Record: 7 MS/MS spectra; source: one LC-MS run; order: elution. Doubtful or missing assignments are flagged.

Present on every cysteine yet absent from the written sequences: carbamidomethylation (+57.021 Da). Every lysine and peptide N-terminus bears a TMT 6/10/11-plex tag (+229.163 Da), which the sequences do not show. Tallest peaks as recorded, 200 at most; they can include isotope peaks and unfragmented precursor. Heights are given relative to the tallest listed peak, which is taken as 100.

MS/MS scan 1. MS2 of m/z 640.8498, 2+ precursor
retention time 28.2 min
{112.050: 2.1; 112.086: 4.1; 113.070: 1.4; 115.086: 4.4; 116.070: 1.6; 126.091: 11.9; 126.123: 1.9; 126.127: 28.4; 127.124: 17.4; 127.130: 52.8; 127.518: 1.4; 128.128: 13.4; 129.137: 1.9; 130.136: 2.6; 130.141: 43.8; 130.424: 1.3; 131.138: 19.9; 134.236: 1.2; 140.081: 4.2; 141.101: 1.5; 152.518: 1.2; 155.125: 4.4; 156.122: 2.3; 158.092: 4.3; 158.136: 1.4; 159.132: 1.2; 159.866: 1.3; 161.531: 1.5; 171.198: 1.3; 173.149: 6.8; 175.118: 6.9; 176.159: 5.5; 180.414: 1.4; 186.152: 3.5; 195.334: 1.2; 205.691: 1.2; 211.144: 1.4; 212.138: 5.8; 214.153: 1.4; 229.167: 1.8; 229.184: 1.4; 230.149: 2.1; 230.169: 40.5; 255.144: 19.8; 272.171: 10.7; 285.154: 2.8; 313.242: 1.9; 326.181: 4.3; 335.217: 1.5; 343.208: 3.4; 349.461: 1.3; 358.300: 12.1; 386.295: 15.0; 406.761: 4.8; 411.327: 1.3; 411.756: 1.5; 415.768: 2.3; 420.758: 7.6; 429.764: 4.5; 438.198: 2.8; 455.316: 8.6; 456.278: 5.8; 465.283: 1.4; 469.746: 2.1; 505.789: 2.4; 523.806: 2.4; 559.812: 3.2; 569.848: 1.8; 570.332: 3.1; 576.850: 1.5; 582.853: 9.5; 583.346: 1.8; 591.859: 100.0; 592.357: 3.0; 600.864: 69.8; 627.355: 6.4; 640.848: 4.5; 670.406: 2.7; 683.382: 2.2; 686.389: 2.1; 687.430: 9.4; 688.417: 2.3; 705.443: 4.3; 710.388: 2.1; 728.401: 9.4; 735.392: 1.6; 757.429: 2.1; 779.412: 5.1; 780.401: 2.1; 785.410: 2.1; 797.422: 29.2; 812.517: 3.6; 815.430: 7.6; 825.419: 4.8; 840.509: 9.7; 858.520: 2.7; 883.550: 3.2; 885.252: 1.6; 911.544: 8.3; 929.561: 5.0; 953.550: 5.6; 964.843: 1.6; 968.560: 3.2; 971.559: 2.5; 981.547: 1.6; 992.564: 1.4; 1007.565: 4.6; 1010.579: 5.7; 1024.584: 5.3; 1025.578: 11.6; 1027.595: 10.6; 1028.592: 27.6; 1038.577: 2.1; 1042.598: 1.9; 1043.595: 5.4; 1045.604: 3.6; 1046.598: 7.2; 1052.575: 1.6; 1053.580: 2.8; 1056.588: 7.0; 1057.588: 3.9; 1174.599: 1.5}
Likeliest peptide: none found

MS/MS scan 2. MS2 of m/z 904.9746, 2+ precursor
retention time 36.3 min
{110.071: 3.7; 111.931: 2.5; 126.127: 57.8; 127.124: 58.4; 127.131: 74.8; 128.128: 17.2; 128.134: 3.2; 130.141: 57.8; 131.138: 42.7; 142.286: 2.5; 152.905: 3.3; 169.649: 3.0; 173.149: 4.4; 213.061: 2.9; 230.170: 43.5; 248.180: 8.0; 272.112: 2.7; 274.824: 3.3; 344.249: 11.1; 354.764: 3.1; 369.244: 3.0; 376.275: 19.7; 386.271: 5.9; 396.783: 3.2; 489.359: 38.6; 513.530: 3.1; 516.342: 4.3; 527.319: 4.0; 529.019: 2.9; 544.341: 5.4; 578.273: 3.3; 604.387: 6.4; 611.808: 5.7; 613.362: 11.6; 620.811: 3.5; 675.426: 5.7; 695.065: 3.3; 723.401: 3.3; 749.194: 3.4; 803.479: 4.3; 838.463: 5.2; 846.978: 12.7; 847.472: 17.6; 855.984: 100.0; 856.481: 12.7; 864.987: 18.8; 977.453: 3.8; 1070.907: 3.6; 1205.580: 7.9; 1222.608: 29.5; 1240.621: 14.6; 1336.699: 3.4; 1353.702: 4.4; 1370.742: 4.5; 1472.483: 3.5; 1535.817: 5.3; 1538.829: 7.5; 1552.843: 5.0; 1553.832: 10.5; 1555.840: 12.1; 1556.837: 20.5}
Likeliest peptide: RSAS(ph)ASHQADIK
Match probability: 55%
Alternative assignments: RSASAS(ph)HQADIK, 45%
Taxon: Homo sapiens
Fragment ions (top candidate): immonium H at 110.071, reporter at 126.127, reporter at 127.124, reporter at 127.131, reporter at 128.128, reporter at 128.134, reporter at 130.141, reporter at 131.138, cleaved tag at 230.170, y1 at 376.275, b1 at 386.271, y2 at 489.359, a3 at 516.342, b3-NH3 at 527.319, b3 at 544.341, y3 at 604.387, b10-H3PO4++ at 611.808, b4-H3PO4 at 613.362, y4 at 675.426, y5 at 803.479, parent-H3PO4++ at 855.984, parent-H3PO4++ M+1 at 856.481, b10-H3PO4 at 1222.608

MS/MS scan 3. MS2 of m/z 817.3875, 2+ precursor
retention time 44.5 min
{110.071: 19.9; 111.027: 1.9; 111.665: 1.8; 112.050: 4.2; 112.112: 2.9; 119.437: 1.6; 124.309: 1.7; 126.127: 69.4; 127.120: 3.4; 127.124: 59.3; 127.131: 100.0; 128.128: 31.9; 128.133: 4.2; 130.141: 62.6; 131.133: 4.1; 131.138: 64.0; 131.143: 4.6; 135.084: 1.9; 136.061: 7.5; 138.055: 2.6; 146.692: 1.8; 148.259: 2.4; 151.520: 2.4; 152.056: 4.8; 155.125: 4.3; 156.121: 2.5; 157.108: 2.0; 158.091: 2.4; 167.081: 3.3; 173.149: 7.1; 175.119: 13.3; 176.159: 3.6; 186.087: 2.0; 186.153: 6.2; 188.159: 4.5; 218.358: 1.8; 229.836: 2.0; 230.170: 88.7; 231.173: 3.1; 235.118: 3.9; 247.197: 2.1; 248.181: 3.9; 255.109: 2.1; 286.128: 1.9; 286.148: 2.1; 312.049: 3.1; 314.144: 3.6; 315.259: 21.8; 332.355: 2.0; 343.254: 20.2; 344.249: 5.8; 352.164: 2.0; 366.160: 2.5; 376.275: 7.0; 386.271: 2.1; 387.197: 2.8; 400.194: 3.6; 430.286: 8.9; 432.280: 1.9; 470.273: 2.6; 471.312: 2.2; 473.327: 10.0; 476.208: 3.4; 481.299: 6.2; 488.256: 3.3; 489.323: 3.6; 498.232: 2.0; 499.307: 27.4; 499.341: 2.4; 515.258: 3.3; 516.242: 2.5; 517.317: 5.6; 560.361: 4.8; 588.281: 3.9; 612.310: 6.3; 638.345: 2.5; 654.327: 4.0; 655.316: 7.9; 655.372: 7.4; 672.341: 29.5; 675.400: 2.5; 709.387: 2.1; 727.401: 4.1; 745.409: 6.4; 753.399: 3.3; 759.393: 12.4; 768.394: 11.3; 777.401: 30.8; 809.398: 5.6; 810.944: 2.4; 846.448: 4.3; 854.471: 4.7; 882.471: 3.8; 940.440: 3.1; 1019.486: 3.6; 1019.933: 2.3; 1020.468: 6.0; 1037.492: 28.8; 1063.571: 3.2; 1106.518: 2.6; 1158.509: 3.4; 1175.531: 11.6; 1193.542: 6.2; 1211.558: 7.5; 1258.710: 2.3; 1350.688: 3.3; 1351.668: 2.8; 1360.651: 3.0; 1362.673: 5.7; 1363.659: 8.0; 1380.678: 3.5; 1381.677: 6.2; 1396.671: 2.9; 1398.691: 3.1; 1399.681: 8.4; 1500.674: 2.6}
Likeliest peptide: ISS(ph)PMHPSAGGQR
Match probability: 99%
Backbone bonds with an ion: 8 of 12 | Taxon: Homo sapiens | Residues the ladder does not order: P7-S8, A9-Q12
Fragment ions: immonium H at 110.071, reporter at 126.127, reporter at 127.120, reporter at 127.124, reporter at 127.131, reporter at 128.128, reporter at 128.133, reporter at 130.141, reporter at 131.133, reporter at 131.138, reporter at 131.143, y1-H2O at 157.108, y1-NH3 at 158.091, y1 at 175.119, internal AGG at 186.087, cleaved tag at 230.170, cleaved tag M+1 at 231.173, y2-NH3 at 286.148, internal AGGQ at 314.144, a1 at 315.259, b1 at 343.254, internal PMH at 366.160, y4-NH3 at 400.194, b2 at 430.286, y5 at 488.256, internal PSAGGQ at 498.232, b3-H3PO4 at 499.307, y7-H2O at 654.327, y7-NH3 at 655.316, y7 at 672.341, b5-H3PO4 at 727.401, parent-H3PO4++ at 768.394, y8 at 809.398, y9 at 940.440, y10-H2O at 1019.486, y10-NH3 at 1020.468, y10 at 1037.492, y11-H3PO4 at 1106.518, y12-H3PO4 at 1193.542

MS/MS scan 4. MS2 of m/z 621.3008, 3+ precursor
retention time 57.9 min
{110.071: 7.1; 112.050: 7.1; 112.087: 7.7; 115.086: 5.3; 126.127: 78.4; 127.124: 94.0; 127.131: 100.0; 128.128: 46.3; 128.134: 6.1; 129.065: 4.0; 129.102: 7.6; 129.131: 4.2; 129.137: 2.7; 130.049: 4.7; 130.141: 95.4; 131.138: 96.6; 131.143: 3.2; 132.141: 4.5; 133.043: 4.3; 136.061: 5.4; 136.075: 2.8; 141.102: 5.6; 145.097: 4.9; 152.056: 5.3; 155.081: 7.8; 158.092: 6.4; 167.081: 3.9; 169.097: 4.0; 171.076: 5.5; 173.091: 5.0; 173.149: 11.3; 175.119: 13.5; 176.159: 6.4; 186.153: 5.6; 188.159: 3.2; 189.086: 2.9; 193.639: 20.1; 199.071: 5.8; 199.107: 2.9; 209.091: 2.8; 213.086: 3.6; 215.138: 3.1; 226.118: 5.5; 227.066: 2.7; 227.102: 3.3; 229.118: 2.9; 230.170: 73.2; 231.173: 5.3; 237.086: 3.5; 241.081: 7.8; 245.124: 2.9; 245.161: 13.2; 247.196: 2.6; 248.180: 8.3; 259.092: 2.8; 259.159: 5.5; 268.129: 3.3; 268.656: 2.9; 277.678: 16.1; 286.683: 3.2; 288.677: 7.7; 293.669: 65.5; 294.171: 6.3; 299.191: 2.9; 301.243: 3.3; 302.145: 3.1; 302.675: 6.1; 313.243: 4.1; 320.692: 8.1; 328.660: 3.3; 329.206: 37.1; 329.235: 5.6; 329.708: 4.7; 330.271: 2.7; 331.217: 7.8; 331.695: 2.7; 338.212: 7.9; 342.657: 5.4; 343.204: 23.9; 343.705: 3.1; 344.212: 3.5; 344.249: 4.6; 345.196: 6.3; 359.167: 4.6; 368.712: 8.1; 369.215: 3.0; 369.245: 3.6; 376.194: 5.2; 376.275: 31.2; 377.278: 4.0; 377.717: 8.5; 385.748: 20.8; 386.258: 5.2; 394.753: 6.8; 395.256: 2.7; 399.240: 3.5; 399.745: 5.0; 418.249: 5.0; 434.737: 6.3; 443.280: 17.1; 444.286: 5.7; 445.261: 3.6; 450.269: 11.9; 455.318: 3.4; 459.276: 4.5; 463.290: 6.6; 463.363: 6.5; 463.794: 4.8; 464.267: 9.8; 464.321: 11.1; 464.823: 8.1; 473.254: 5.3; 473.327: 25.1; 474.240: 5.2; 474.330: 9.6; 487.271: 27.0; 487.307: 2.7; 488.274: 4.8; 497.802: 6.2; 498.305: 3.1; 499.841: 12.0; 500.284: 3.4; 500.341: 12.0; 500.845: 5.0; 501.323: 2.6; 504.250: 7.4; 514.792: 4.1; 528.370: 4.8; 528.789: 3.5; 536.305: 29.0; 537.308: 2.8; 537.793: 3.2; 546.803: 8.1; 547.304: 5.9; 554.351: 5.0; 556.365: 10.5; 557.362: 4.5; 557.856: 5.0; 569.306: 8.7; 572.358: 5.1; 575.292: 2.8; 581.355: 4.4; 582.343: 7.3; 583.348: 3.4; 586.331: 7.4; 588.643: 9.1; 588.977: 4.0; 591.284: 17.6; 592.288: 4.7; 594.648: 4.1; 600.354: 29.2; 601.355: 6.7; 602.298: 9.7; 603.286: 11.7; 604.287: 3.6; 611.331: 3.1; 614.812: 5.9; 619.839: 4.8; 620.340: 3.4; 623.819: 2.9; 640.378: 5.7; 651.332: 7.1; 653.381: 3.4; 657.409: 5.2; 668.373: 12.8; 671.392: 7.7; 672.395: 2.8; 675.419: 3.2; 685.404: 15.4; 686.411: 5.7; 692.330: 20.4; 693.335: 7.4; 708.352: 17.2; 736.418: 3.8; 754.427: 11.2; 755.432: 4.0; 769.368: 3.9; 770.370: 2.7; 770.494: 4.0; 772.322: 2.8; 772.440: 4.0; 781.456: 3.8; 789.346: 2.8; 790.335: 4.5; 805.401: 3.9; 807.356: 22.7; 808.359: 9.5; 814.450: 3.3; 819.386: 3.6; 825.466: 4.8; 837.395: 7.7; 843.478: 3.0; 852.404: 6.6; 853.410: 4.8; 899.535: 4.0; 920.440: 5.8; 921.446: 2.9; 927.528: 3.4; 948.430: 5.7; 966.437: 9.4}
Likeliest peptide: RMS(ph)VIEEGDCK
Match probability: 99%
Backbone bonds with an ion: 9 of 10 | Taxon: Homo sapiens | Residues the ladder does not order: V4-I5
Fragment ions: immonium R-NH3 at 112.087, reporter at 126.127, reporter at 127.124, reporter at 127.131, reporter at 128.128, reporter at 128.134, reporter at 129.131, reporter at 129.137, reporter at 130.141, reporter at 131.138, reporter at 131.143, reporter M+1 at 132.141, immonium C(cam) at 133.043, b1++ at 193.639, cleaved tag at 230.170, cleaved tag M+1 at 231.173, b2++ at 259.159, y2++ at 268.656, b3-H3PO4++ at 293.669, b3-H3PO4++ M+1 at 294.171, b3++ at 342.657, b4-H3PO4++ at 343.204, b4-H3PO4++ M+1 at 343.705, y1 at 376.275, y1 M+1 at 377.278, b5-H3PO4++ at 399.745, b6-H3PO4++ at 464.267, b2-NH3 at 500.284, b6-H2O++ at 504.250, b7-H3PO4++ at 528.789, y2 at 536.305, y2 M+1 at 537.308, b3-H3PO4 at 586.331, parent-H3PO4+++ at 588.643, parent-H3PO4+++ M+1 at 588.977, b9-H3PO4++ at 614.812, y3 at 651.332, b4-H3PO4 at 685.404, b4-H3PO4 M+1 at 686.411, y4 at 708.352, y5-H2O at 819.386, y5 at 837.395, b6-H3PO4 at 927.528, y6-H2O at 948.430, y6 at 966.437

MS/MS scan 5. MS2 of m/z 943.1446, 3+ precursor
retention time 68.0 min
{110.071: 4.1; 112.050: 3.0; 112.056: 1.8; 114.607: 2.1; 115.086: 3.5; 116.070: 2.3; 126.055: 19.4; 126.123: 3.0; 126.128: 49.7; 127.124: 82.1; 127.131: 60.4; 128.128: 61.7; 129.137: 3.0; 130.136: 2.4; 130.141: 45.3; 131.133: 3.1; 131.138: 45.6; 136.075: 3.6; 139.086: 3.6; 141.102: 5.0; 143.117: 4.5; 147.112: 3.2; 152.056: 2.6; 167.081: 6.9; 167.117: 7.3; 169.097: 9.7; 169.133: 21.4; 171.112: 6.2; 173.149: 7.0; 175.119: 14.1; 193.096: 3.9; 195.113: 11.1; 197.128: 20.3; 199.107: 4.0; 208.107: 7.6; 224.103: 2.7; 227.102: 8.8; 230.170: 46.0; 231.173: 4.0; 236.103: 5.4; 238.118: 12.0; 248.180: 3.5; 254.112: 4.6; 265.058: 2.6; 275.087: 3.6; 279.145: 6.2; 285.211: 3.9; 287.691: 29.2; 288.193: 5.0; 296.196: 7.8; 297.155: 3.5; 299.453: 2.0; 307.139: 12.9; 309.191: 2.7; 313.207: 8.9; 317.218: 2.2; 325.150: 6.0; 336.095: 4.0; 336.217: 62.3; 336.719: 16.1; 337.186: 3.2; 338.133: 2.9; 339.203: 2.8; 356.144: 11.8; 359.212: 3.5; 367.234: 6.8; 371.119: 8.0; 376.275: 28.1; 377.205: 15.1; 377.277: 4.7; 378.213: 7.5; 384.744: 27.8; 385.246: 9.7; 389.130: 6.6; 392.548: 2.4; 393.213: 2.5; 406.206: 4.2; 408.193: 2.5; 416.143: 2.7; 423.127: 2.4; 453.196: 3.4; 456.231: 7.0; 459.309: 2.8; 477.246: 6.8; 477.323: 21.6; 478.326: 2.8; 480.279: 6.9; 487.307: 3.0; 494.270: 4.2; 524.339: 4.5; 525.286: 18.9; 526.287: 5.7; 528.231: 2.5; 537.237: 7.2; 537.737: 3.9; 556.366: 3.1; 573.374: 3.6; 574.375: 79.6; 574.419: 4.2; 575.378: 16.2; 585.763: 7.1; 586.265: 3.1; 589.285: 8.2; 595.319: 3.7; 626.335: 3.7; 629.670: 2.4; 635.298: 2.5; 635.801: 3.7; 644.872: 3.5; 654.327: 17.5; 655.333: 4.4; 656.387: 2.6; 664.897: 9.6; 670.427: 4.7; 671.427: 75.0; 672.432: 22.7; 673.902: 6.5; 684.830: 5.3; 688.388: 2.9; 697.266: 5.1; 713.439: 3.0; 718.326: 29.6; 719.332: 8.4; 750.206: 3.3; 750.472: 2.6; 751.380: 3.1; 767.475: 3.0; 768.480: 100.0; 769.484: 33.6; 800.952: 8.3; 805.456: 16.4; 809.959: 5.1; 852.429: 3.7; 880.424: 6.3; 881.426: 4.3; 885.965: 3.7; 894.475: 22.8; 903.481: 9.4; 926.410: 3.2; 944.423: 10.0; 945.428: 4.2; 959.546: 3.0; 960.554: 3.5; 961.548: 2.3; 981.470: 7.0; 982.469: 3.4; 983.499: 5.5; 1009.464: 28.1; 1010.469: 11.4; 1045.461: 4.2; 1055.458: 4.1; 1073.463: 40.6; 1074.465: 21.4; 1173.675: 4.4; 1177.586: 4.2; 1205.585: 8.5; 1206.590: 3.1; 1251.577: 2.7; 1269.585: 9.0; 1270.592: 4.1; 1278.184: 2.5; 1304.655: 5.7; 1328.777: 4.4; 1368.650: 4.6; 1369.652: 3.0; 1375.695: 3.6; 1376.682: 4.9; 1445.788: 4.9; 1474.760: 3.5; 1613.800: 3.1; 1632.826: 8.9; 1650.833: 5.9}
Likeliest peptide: M(ox)PDEPEEPVVAVSS(ph)PAVPPPTK
Match probability: 70%
Alternative assignments: M(ox)PDEPEEPVVAVS(ph)SPAVPPPTK, 30%
Taxon: Homo sapiens
Fragment ions (top candidate): reporter at 126.123, reporter at 126.128, reporter at 127.124, reporter at 127.131, reporter at 128.128, reporter at 129.137, reporter at 130.136, reporter at 130.141, reporter at 131.133, reporter at 131.138, internal PA-CO at 141.102, internal VA-CO at 143.117, internal PP-CO at 167.117, internal PA at 169.097, internal PV-CO at 169.133, internal VA at 171.112, internal PP at 195.113, internal PV at 197.128, internal PT at 199.107, internal EP at 227.102, cleaved tag at 230.170, cleaved tag M+1 at 231.173, internal S(ph)P at 265.058, y3++ at 287.691, y3++ M+1 at 288.193, internal PVV at 296.196, internal S(ph)PA at 336.095, y4++ at 336.217, y4++ M+1 at 336.719, internal EPE-H2O at 338.133, internal EPE at 356.144, internal PVVA at 367.234, y1 at 376.275, b1 at 377.205, y1 M+1 at 377.277, y5++ at 384.744, y5++ M+1 at 385.246, internal PPPT at 393.213, internal SS(ph)PA at 423.127, internal PEEP at 453.196, y2-H2O at 459.309, y2 at 477.323, y2 M+1 at 478.326, b3-CH4SO at 525.286, b3-CH4SO M+1 at 526.287, y3-H2O at 556.366, y3 at 574.375, y3 M+1 at 575.378, b3 at 589.285, b4-CH4SO at 654.327, b4-CH4SO M+1 at 655.333, y4 at 671.427, y4 M+1 at 672.432, internal PDEPEE at 697.266, b4 at 718.326, b4 M+1 at 719.332, y5-H2O at 750.472, b5-CH4SO at 751.380, y5 at 768.480, y5 M+1 at 769.484, b6-CH4SO at 880.424, b6-CH4SO M+1 at 881.426, b6-H2O at 926.410, b7-CH4SO at 1009.464, b7-CH4SO M+1 at 1010.469, a7 at 1045.461, b7-H2O at 1055.458, b7 at 1073.463, b7 M+1 at 1074.465, y20++ at 1177.586, b9-CH4SO at 1205.585, b9-CH4SO M+1 at 1206.590, b9-H2O at 1251.577, b9 at 1269.585, b9 M+1 at 1270.592, b10-CH4SO at 1304.655, b10 at 1368.650, b10 M+1 at 1369.652, b11-CH4SO at 1375.695, b12-CH4SO at 1474.760

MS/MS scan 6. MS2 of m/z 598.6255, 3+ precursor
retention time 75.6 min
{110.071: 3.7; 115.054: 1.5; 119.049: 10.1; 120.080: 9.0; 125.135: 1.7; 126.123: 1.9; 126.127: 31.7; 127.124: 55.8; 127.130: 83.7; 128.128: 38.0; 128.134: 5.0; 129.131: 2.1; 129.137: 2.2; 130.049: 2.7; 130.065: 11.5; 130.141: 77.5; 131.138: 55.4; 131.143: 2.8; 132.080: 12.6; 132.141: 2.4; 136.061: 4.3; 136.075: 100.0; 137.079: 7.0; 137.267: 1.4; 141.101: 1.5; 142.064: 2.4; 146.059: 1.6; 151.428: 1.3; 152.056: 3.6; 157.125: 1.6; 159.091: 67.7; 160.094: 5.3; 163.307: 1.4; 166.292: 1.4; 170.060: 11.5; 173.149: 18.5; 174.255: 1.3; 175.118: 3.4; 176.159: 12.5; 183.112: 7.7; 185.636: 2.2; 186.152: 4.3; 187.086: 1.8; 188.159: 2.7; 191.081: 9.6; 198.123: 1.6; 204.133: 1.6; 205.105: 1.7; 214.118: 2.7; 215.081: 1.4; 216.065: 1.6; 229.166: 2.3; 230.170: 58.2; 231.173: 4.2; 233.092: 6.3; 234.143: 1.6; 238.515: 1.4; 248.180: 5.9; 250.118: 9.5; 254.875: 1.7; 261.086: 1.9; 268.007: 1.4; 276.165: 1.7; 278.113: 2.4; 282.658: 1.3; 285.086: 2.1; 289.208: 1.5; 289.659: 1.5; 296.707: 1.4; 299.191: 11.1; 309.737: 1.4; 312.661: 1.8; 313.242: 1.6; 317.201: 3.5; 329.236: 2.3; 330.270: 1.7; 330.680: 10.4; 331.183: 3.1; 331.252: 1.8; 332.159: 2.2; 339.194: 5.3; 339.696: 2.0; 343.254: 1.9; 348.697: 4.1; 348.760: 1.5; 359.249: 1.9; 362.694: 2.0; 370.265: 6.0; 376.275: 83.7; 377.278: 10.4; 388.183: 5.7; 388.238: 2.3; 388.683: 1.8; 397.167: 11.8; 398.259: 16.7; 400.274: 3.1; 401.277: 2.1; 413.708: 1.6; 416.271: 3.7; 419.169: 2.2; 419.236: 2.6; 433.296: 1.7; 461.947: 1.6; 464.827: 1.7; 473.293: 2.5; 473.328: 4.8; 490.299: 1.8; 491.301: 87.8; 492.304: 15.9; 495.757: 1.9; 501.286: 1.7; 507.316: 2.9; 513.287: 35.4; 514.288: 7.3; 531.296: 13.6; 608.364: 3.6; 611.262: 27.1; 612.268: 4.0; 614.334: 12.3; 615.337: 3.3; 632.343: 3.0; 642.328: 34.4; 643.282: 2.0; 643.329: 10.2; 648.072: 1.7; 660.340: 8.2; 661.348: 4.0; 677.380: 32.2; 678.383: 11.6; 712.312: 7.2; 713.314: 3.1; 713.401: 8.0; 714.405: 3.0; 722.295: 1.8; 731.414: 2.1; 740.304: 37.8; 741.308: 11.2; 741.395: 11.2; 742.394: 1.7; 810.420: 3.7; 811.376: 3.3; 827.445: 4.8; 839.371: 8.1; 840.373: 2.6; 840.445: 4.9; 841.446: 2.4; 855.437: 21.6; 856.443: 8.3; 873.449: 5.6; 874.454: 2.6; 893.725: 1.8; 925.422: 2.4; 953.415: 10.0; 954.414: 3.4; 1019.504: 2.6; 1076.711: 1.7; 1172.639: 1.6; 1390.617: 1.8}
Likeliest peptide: unassigned

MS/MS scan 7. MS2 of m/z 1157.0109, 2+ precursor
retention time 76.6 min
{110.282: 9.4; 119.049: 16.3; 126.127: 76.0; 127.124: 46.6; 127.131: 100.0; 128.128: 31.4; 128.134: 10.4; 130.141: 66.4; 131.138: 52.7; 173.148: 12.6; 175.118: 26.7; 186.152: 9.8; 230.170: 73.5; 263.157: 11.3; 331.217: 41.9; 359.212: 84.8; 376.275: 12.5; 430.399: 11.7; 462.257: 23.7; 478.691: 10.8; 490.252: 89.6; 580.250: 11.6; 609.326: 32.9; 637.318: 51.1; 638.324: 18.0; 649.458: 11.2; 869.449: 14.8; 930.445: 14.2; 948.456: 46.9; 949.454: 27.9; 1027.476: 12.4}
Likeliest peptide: EMFPYEAST(ph)PTGISASCR
Match probability: 65%
Alternative assignments: EMFPYEAS(ph)TPTGISASCR, 15%; EMFPY(ph)EASTPTGISASCR, 10%
Taxon: Homo sapiens
Fragment ions (top candidate): reporter at 126.127, reporter at 127.124, reporter at 127.131, reporter at 128.128, reporter at 128.134, reporter at 130.141, reporter at 131.138, y1 at 175.118, cleaved tag at 230.170, a1 at 331.217, b1 at 359.212, a2 at 462.257, b2 at 490.252, y5 at 580.250, a3 at 609.326, b3 at 637.318, b3 M+1 at 638.324, y9-H2O at 930.445, y9 at 948.456, y9 M+1 at 949.454

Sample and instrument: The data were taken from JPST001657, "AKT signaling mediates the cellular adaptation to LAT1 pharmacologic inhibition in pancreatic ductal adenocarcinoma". Organism(s): Homo sapiens. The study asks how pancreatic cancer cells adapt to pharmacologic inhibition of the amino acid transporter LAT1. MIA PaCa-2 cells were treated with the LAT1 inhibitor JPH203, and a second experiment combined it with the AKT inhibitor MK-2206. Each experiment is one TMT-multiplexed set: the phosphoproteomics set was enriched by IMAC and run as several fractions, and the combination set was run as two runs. For digestion, trypsin was used. Acquired on Q Exactive.